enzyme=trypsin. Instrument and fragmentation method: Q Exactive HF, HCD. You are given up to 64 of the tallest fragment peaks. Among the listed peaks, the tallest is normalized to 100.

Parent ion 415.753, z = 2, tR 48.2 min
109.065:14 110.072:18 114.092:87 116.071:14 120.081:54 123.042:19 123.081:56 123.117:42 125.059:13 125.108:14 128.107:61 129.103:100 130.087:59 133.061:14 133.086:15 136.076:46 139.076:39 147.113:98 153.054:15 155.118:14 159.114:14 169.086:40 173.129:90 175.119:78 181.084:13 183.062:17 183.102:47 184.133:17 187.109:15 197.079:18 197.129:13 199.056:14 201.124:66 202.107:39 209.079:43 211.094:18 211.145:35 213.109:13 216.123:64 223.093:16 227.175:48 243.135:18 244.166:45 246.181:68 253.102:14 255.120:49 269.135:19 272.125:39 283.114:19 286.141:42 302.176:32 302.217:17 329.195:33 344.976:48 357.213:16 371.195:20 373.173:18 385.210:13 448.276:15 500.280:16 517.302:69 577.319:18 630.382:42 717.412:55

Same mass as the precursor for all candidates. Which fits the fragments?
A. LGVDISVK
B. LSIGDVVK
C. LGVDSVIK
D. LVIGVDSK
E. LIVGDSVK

B
Count the b and y ions that match: 4 for A, 6 for B, 3 for C, 2 for D and 4 for E.

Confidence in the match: 99%
Marked peaks:
mz,ion
147.113,y1
246.181,y2
517.302,y5
630.382,y6
717.412,y7
201.124,b2
129.103,y1-H2O
130.087,y1-NH3
173.129,a2
272.125,int. GDV
286.141,int. IGD
371.195,int. GDVV
373.173,int. SIGD
385.210,int. IGDV